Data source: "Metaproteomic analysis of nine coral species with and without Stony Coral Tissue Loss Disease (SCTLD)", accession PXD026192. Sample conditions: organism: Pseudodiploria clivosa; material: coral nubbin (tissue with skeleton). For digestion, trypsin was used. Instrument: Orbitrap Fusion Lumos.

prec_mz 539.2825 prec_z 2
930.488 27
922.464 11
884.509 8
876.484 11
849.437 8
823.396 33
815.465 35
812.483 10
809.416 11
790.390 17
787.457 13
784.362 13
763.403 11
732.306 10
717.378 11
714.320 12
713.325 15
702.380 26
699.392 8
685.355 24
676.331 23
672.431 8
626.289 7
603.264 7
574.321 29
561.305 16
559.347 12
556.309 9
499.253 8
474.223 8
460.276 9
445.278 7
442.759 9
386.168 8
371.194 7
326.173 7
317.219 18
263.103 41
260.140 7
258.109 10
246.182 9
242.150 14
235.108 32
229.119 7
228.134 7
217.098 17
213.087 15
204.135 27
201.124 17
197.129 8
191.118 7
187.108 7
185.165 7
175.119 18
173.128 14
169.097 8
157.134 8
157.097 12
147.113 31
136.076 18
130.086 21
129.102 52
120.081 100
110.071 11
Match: FDLQEQIGK
Assignment confidence: near certain, 99%
Chemical formula: C48H76N12O16
Calculated mass: 1076.5502 Da
Error: +0.2 ppm
Share of listed intensity explained: 54%
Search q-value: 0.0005
Order not shown by the fragments: none
Identified fragments: 120.081 imm(F) | 129.102 y1-H2O | 263.103 b2 | 815.465 y7 | 235.108 a2 | 147.113 y1 | 574.321 y5 | 930.488 y8 | 204.135 y2 | 702.380 y6 | 685.355 y6-NH3 | 130.086 y1-NH3 | 317.219 y3 | 201.124 DL-CO internal | 242.150 LQ internal | 258.109 QE internal | 556.309 y5-H2O | 499.253 LQEQ internal | 386.168 QEQ internal | 371.194 LQE internal | 229.119 DL internal | 445.278 y4 | 187.108 y2-NH3